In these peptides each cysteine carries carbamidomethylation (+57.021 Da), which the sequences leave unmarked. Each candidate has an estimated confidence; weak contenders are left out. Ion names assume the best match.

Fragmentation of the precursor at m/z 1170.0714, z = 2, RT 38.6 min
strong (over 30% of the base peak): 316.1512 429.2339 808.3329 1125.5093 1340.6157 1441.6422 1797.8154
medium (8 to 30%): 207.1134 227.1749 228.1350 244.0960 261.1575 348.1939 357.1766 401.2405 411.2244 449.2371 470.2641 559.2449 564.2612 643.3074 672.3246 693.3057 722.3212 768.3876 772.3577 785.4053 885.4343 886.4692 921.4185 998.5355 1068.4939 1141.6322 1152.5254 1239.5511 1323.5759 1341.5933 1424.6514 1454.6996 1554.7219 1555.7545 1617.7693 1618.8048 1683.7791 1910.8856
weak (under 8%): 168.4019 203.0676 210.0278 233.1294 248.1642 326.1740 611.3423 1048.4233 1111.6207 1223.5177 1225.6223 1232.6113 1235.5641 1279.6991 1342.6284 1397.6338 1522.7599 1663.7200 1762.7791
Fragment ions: [(261.1575, "y2"), (348.1939, "y3"), (449.2371, "y4"), (564.2612, "y5"), (693.3057, "y6"), (808.3329, "y7"), (921.4185, "y8"), (1068.4939, "y9"), (1125.5093, "y10"), (1239.5511, "y11"), (1340.6157, "y12"), (1441.6422, "y13"), (1554.7219, "y14"), (1683.7791, "y15"), (1797.8154, "y16"), (1910.8856, "y17"), (203.0676, "b2"), (316.1512, "b3"), (429.2339, "b4"), (785.4053, "b7"), (1323.5759, "y12-NH3"), (411.2244, "b4-H2O"), (768.3876, "b7-NH3"), (401.2405, "a4"), (227.1749, "int(LI)"), (228.1350, "int(IN)"), (357.1766, "int(INE)"), (470.2641, "int(IINE)")]
Possible sequences:
  SDLIINELTTNGFIDEDTSNK (firm, 99%)
Modifications: none
Formula: C99H159N25O40
Precursor error: +4.5 ppm
Share of listed intensity explained: 66%
Backbone bonds with an ion: 18 of 20
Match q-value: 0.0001
Observed mass: 2338.128 Da

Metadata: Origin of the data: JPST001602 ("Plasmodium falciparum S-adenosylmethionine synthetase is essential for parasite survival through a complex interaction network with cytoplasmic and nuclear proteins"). Sample details: organism: Plasmodium falciparum; strain: NF54; extract: streptavidin pull-down of biotinylated proteins; method: nanoLC-MS/MS Orbitrap Exploris 480 DDA positive mode. Protease: trypsin. Method used for fragmentation: HCD.